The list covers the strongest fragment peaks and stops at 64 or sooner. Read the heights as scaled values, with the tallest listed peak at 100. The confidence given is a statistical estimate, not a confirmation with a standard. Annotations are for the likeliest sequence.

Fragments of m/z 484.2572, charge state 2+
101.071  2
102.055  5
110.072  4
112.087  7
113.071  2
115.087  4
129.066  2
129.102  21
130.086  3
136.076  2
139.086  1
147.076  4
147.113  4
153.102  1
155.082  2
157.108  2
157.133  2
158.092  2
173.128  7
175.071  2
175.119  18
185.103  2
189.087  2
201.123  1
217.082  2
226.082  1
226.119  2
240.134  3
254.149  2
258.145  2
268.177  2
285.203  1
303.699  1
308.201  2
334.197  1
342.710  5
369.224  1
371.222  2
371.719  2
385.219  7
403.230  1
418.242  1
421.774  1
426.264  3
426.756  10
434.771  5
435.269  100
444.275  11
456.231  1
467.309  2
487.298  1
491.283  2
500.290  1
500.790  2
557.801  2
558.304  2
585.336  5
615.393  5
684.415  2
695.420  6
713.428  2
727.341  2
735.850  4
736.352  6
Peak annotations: no ion series assigned
Top candidate: unassigned
Neutral mass: 966.500 Da

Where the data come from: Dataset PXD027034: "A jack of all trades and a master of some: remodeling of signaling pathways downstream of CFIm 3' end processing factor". Source species: Homo sapiens. Sample conditions: material: cultured cells (cell line). The instrument used was Q Exactive HF.